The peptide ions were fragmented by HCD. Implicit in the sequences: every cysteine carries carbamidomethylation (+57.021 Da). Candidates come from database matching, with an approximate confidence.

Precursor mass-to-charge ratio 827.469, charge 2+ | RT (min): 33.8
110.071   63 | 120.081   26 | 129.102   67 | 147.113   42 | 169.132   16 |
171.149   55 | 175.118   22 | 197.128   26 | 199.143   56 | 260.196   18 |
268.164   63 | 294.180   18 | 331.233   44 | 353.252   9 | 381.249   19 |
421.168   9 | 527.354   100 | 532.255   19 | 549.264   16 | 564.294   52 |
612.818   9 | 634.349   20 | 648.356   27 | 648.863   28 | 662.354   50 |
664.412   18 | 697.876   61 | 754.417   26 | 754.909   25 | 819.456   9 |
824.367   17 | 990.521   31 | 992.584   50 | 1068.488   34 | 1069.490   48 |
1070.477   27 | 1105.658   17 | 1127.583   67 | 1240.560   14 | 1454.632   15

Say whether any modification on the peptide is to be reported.
No reportable modification.

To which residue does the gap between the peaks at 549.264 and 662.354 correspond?
The residue mass of leucine or isoleucine (L/I) is 113.084, which matches the gap of 113.090.

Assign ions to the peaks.
y1 at 147.113, y2 at 260.196, y3 at 331.233, y5 at 527.354, y6 at 664.412, y10 at 992.584, b5 at 549.264, b6 at 662.354, b10 at 990.521, b11 at 1127.583, b11++ at 564.294, b12++ at 612.818, b14++ at 697.876, b15++ at 754.417, y1-H2O at 129.102, y15-NH3++ at 754.909, a6 at 634.349, internal PV-CO at 169.132, internal PV at 197.128, internal PVA at 268.164, internal PVAI at 381.249, internal GSFE at 421.168, imm(H) at 110.071, imm(F) at 120.081

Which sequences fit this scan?
KGSFEIGGTIHPVAIK
P(correct): 0.99

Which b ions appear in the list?
b5, b6, b10, b11, b12, b14 and b15.